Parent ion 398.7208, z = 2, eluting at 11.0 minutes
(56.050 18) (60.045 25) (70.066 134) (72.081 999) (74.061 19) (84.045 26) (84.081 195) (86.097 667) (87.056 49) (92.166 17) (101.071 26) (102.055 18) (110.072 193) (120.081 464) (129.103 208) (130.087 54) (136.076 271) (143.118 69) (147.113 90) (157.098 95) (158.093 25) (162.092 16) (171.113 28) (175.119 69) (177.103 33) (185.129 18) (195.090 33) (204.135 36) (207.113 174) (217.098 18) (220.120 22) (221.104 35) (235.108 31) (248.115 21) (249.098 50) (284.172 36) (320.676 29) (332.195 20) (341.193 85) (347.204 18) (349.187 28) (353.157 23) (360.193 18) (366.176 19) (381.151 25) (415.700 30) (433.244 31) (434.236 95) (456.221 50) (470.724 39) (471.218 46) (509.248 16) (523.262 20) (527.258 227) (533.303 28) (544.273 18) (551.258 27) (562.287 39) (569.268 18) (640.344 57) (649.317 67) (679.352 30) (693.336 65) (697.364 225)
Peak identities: {"147.11": "y1", "284.17": "y2", "341.19": "y3", "456.22": "y4", "527.26": "y5", "640.34": "y6", "320.68": "y6++", "697.36": "y7", "349.19": "y7++", "157.10": "b2", "130.09": "y1-NH3", "509.25": "y5-H2O", "679.35": "y7-H2O", "129.10": "a2", "143.12": "internal GI-CO", "171.11": "internal GI", "185.13": "internal IA", "195.09": "internal GH", "381.15": "internal ADGH", "72.08": "Imm-V", "84.08": "Imm-K-NH3", "86.10": "Imm-L/I", "110.07": "Imm-H"}
Candidate peptides:
  VGIADGHK: 0.99
Modified residues: none
Chemical formula: C34H57N11O11
Calculated monoisotopic mass: 795.4239 Da
Precursor error: +3.9 ppm
Taxon: Mus musculus
Neutral mass: 795.427 Da
Residues the ladder does not order: none

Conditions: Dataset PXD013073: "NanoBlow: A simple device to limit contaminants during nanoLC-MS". This one is from Mus musculus. Sample conditions: material: brain tryptic digest; dose: 500 ng peptide injected. The digesting enzyme was trypsin. Instrument used: Q Exactive. Fragmentation used: HCD.